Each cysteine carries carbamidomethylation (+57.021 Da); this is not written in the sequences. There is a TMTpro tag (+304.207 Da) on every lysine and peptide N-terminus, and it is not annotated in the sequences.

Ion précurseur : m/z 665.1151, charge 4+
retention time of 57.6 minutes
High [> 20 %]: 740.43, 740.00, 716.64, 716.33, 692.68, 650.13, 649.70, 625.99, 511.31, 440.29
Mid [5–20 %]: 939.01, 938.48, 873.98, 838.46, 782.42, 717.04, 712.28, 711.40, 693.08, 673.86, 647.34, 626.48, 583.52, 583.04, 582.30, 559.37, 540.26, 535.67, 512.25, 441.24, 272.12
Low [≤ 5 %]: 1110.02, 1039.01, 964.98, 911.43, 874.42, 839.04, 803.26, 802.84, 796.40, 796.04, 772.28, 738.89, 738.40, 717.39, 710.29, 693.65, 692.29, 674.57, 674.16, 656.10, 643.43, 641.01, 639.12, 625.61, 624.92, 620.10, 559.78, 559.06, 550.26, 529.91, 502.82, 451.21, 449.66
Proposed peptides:
1) AAAEKPAVEEAAEAEAAPAPR (99%)
Mods: only the fixed ones; Molecular formula: C103[13C]14H191N27[15N]4O38; Calculated mass: 2656.4317 Da; Matched intensity: 31%; Cleavages seen: 10 of 20; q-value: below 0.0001; From protein: Ribonuclease E (KY5_2715c, A0A291Q8D8); Protein's organism: Streptomyces formicae
Peak annotations: 272.12 = y2; 440.29 = y4; 441.24 = y4 M+1; 511.31 = y5; 512.25 = y5 M+1; 540.26 = b5^2; 582.30 = y6; 583.04 = y12-H2O^2; 647.34 = b4; 711.40 = y7; 712.28 = y7 M+1; 782.42 = y8; 838.46 = b11^2; 873.98 = b12^2; 911.43 = y9; 938.48 = b13^2

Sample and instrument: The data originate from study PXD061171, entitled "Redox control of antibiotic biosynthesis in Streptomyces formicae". Species: Streptomyces formicae. Sample conditions: material: whole-cell biomass; medium: SFM agar; time: 5 days growth. The protease here was trypsin. How were the spectra acquired? On Orbitrap Eclipse, using CID. The fragment scans are low resolution (about ±0.5 m/z).